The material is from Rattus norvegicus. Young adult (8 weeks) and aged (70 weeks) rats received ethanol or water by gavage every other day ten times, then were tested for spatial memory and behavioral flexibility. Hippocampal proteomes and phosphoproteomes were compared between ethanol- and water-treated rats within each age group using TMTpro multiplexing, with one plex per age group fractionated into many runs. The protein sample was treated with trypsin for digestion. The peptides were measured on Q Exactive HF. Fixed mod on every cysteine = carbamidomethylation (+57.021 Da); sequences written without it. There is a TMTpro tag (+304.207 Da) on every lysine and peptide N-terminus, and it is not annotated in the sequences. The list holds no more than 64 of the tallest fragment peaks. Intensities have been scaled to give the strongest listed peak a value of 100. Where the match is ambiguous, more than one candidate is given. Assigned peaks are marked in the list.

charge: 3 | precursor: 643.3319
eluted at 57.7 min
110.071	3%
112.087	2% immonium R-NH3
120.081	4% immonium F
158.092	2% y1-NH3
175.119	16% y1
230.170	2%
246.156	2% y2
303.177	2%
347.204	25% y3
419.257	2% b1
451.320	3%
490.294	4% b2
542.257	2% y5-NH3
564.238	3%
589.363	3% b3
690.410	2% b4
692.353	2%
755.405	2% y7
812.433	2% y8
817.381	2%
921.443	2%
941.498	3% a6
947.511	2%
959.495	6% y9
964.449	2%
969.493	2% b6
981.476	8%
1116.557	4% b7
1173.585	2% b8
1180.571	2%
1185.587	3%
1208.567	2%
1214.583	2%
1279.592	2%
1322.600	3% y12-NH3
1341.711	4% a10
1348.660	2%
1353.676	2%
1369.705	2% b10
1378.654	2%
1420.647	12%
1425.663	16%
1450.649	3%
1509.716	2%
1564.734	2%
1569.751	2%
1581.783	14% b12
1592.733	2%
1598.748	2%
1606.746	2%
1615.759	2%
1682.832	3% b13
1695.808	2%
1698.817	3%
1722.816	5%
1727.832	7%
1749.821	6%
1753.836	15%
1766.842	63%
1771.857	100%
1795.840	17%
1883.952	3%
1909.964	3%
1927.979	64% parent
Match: NAVTQEFGPVPDTAR plus a sodium ion in place of a proton (+21.982 Da), site not determined
Assignment confidence: 90%
Protein match: Aconitate hydratase, mitochondrial (Aco2, Q9ER34)
Residues: 634-648
Measured neutral mass: 1926.974 Da